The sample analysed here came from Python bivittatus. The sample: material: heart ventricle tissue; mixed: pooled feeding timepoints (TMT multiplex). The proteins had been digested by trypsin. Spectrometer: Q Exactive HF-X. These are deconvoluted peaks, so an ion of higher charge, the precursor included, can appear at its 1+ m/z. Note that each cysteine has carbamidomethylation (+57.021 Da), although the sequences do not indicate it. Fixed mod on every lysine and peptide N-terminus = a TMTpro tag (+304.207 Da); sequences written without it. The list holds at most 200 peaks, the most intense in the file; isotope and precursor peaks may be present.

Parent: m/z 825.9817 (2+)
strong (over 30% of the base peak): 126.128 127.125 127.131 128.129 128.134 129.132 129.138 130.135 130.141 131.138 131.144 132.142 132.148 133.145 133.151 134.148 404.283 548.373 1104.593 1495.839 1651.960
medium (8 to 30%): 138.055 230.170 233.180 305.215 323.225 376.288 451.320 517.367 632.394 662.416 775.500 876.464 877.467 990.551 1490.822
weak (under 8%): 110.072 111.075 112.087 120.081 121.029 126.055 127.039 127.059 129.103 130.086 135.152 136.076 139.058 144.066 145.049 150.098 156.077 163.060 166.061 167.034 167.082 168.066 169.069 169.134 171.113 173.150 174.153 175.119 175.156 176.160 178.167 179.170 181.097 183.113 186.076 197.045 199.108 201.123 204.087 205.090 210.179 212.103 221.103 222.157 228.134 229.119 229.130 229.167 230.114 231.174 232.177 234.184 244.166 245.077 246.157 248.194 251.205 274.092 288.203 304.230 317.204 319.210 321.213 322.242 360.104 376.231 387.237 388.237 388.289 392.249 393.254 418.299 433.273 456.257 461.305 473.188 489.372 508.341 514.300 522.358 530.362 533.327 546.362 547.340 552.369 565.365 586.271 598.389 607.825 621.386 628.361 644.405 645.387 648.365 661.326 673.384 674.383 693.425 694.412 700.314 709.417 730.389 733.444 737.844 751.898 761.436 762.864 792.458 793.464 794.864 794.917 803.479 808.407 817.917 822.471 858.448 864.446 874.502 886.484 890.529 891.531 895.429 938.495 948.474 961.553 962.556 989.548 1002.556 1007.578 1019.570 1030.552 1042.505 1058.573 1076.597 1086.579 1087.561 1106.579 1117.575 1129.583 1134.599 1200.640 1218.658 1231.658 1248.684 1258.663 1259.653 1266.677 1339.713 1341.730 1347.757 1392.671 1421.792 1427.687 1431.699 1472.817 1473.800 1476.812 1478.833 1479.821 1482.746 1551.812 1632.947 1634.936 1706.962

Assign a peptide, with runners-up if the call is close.
1. VIDEDLNPK, 0.99

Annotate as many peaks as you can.
126.128 is reporter, 127.125 is reporter, 127.131 is reporter, 128.129 is reporter, 128.134 is reporter, 129.132 is reporter, 129.138 is reporter, 130.135 is reporter, 130.141 is reporter, 131.138 is reporter, 131.144 is reporter, 132.142 is reporter, 132.148 is reporter, 133.145 is reporter, 133.151 is reporter, 134.148 is reporter, 135.152 is reporter, 201.123 is int ID-CO, 212.103 is int NP, 228.134 is int LN, 229.119 is int ID, 245.077 is int DE, 305.215 is intact tag, 360.104 is int DED, 376.288 is a1, 404.283 is b1, 451.320 is y1, 473.188 is int IDED, 489.372 is a2, 517.367 is b2, 530.362 is y2-H2O, 548.373 is y2, 632.394 is b3, 644.405 is y3-H2O, 645.387 is y3-NH3, 662.416 is y3, 733.444 is a4, 761.436 is b4, 775.500 is y4, 858.448 is b5-H2O, 876.464 is b5, 890.529 is y5, 961.553 is a6, 989.548 is b6, 1019.570 is y6, 1117.575 is y7-NH3, 1134.599 is y7, 1200.640 is b8

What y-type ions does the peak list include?
y1, y2, y3, y4, y5, y6 and y7.

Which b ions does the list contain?
b1, b2, b3, b4, b5, b6 and b8.